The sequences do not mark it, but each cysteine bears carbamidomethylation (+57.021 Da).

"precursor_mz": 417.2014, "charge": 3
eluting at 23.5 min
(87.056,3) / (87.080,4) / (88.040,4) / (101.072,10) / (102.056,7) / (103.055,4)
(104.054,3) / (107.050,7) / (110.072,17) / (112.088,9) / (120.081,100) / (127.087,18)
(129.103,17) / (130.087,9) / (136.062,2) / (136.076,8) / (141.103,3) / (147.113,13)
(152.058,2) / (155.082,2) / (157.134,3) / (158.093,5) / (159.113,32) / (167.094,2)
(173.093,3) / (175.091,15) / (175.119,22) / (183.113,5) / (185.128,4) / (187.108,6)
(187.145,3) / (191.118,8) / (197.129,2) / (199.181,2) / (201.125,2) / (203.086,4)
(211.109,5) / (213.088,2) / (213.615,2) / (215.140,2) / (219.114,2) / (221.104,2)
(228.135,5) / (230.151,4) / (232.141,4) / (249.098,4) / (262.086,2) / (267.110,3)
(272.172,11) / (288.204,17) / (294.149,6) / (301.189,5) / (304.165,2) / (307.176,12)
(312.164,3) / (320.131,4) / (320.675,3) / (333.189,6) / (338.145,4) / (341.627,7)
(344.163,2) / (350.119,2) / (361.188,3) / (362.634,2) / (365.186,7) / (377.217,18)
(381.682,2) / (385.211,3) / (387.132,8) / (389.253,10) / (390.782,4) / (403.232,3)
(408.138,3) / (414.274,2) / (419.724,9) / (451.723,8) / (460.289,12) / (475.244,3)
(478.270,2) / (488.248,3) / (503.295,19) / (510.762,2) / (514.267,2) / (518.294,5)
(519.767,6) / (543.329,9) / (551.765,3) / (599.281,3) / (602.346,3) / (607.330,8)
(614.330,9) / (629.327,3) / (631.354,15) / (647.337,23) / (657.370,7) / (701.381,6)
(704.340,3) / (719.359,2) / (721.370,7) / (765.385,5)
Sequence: FAEHGETLAM[+15.9949]K (confidence 0.99)
Modified residues: oxidation on M10; Monoisotopic mass: 1248.5809 Da; Cleavages seen: 8 of 10; Order not fixed by the main ion series: G5-T7
Ions assigned: immonium F (120.081) | y1-H2O (129.103) | immonium H (110.072) | y1 (147.113) | y8-CH4SO++ (419.724) | y1-NH3 (130.087) | a2 (191.118) | y8++ (451.723) | immonium E (102.056) | y3 (365.186) | y7-CH4SO (701.381) | y2 (294.149) | y10-CH4SO++ (519.767) | y7 (765.385) | y3-CH4SO (301.189) | y2-CH4SO (230.151) | int(AEH) (338.145) | y10++ (551.765) | immonium M (104.054) | y4 (478.270) | y4-CH4SO (414.274) | b2 (219.114)

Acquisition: Biological source: Homo sapiens. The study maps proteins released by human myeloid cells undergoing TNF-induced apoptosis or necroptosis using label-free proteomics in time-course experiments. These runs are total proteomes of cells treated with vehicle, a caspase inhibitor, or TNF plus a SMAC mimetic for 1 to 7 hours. Urea denaturation and sonication, DTT reduction, iodoacetamide alkylation, LysC/trypsin overnight digestion, C18 StageTip cleanup; label-free LC-MS/MS on Orbitrap instruments. Sample details: time: 7 h; method: label-free. The proteins were cleaved with trypsin. For these spectra the fragmentation method was HCD.